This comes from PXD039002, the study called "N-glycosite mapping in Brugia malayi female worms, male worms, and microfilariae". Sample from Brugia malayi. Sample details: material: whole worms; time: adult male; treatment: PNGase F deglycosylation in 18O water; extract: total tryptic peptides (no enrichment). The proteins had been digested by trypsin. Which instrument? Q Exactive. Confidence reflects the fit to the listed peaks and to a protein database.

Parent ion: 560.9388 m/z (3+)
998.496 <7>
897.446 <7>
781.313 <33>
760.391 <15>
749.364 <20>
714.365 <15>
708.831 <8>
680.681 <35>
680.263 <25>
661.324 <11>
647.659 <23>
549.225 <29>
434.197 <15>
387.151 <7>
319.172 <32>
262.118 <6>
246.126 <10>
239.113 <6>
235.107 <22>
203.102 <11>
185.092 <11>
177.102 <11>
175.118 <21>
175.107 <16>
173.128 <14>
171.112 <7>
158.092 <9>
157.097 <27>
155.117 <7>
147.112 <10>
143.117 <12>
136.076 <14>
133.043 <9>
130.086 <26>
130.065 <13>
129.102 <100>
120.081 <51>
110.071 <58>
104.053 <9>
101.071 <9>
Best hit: GVGFGLGAGALTMDDGSR (confidence 0.90)
Elemental formula: C70H113N21O25S | Bond coverage: 7 of 17 | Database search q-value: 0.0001 | Species: Brugia malayi | Neutral mass: 1679.795 Da | Residues the ladder does not order: G1-V2, G3-L11, G16-S17
Fragment annotation: 175.118: y1 | 319.172: y3 | 434.197: y4 | 549.225: y5 | 680.263: y6 | 781.313: y7 | 157.097: b2 | 158.092: y1-NH3 | 129.102: a2 | 143.117: int(GL-CO) | 171.112: int(GL) | 262.118: int(GFG) | 104.053: Imm-M | 120.081: Imm-F